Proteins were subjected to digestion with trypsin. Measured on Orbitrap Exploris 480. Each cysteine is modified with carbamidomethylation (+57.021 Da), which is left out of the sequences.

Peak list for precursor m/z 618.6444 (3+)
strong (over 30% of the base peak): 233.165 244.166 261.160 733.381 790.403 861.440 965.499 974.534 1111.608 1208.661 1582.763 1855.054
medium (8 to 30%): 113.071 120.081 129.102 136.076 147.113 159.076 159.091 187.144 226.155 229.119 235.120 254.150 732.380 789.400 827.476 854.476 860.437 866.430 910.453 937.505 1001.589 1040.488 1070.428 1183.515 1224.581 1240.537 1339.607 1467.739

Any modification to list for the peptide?
No reportable modification.

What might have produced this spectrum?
{"GTIDGSDPHFQWLGVPK": 0.99}

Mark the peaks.
147.113 y1+, 244.166 y2+, 827.476 y7+, 1111.608 y9+, 1208.661 y10+, 1467.739 y13+, 1582.763 y14+, 159.076 b2+, 129.102 y1-H2O+, 226.155 y2-H2O+, 254.150 b3-H2O+, 120.081 immonium F, 159.091 immonium W

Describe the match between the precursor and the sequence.
theoretical_mz=618.6442; error=+0.3 ppm.

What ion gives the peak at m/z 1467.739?
m/z 1467.739 is identified as y13+, representing the last 13 residues (GSDPHFQWLGVPK), charge 1+.

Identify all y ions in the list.
y1, y2, y7, y9, y10, y13 and y14.

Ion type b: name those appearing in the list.
b2.